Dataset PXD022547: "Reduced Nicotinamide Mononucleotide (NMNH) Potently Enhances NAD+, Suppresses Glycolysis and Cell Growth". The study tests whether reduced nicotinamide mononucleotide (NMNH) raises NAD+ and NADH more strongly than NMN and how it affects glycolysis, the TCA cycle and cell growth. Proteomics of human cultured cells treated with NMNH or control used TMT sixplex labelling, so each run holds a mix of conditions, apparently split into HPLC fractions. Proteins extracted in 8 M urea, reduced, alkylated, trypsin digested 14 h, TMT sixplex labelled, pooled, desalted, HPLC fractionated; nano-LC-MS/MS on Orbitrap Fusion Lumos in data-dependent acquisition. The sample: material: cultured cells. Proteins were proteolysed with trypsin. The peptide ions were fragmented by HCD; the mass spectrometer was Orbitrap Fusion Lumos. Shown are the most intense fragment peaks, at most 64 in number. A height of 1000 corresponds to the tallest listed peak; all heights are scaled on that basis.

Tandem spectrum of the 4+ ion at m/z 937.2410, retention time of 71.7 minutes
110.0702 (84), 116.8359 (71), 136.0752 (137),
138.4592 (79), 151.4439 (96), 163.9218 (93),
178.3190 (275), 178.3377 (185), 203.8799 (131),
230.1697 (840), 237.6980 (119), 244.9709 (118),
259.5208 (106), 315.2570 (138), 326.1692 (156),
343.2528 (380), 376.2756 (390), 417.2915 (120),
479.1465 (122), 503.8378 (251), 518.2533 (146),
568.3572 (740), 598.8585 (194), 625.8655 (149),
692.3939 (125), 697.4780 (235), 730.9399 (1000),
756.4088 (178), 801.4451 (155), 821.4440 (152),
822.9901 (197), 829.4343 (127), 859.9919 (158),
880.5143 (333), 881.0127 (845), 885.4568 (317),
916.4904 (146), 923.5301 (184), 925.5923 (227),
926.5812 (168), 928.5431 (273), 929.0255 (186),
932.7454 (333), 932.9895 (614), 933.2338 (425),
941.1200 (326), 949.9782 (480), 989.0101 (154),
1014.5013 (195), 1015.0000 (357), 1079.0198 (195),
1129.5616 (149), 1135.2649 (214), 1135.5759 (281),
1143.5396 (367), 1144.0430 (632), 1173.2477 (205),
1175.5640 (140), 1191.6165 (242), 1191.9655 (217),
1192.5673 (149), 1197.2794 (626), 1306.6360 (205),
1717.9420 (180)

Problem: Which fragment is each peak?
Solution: y1 (376.2756); y5²⁺ (503.8378); y6²⁺ (568.3572); y7²⁺ (625.8655); y9²⁺ (730.9399); y11²⁺ (859.9919); y13²⁺ (989.0101); y20³⁺ (941.1200); b1 (343.2528); b4 (697.4780); b6 (925.5923); b8²⁺ (598.8585); b11²⁺ (756.4088); b13²⁺ (885.4568); b14²⁺ (949.9782); b15²⁺ (1014.5013); b16²⁺ (1079.0198); b17²⁺ (1143.5396); a1 (315.2570); precursor-H2O⁴⁺ (932.7454); precursor-NH3⁴⁺ (932.9895); internal PLD (326.1692); tag ion (230.1697); precursor-NH3⁴⁺ 13C (933.2338); b15²⁺ 13C (1015.0000); b17²⁺ 13C (1144.0430)

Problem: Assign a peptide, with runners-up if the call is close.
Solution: (+229.16)-LLQIIDRDGEEEEEEEEPLDESSVK(+229.16)K(+229.16)
How sure: very high

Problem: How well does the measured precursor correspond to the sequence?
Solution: Calculated m/z 937.2423 implies an error of -1.4 ppm.

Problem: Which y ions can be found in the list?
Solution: y1, y5, y6, y7, y9, y11, y13 and y20.